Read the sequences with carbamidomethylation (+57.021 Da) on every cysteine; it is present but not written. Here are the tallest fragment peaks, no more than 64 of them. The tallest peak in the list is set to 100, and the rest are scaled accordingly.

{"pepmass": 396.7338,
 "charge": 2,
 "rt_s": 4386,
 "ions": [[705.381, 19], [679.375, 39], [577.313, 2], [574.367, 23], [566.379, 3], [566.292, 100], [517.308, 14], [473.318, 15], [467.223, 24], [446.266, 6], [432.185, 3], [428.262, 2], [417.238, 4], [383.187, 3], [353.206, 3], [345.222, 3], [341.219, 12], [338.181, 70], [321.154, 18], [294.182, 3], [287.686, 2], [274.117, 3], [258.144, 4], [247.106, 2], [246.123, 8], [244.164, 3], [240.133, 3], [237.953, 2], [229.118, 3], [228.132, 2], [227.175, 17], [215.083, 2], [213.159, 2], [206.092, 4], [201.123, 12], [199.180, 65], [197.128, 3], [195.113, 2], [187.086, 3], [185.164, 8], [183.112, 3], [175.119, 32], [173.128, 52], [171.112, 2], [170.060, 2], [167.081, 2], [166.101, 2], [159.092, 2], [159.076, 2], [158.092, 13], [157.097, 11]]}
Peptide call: LLNFSAK (confidence 75%); else another sequence or form (confidence 25%)
Precursor neutral mass: 791.453 Da
Peak labels: 199.180 a2, 201.123 y2-NH3, 227.175 b2, 341.219 b3, 566.292 y5, 679.375 y6

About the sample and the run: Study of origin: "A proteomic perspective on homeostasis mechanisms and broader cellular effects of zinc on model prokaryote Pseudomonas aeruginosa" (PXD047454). Organism: Pseudomonas aeruginosa PAO1. Sample details: material: cells; medium: M9 minimal medium; time: 16 h (mid-log phase). Enzyme: trypsin. The mass spectrometer used for acquisition was Q Exactive.